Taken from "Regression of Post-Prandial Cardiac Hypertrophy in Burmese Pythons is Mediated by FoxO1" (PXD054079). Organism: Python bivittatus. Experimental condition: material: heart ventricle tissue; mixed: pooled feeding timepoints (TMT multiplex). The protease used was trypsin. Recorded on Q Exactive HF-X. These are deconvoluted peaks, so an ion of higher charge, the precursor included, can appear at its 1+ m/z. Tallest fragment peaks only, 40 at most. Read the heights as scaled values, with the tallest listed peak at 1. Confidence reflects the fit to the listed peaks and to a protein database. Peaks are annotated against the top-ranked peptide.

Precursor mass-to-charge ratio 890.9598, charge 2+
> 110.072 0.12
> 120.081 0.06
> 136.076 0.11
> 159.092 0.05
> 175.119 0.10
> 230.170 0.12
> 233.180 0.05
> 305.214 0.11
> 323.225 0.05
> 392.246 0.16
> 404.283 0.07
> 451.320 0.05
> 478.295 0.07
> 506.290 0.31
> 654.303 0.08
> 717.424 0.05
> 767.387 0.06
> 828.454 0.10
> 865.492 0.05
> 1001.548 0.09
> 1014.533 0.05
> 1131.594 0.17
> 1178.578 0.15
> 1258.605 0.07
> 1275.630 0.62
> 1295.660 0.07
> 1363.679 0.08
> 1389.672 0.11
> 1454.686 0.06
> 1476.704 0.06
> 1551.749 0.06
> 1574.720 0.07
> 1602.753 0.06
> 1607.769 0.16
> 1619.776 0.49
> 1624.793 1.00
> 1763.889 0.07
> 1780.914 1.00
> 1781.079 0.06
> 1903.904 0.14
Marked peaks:
m/z 120.081: immonium F
m/z 159.092: immonium W
m/z 175.119: y1
m/z 305.214: cleaved tag
m/z 392.246: b1
m/z 478.295: a2
m/z 506.290: b2
m/z 654.303: y5
m/z 767.387: y6
m/z 828.454: b5
m/z 1014.533: b6
m/z 1178.578: y9
m/z 1258.605: y10-NH3
m/z 1275.630: y10
m/z 1389.672: y11
m/z 1780.914: prec
Peptide: [+304.2071]-SNPPQWIFATC[+57.0215]R
Estimated confidence: 99%
Chemical formula: C74[13C]7H122N20[15N]2O21S; Calculated monoisotopic mass: 1779.9051 Da; Explained intensity: 48%; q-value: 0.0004; Protein: Uncharacterized protein LOC103059298 (LOC103059298, A0A9F2RDA9); Protein's organism: Python bivittatus; Precursor neutral mass: 1779.905 Da; Residues whose order the peaks leave open: P4-Q5, F8-C11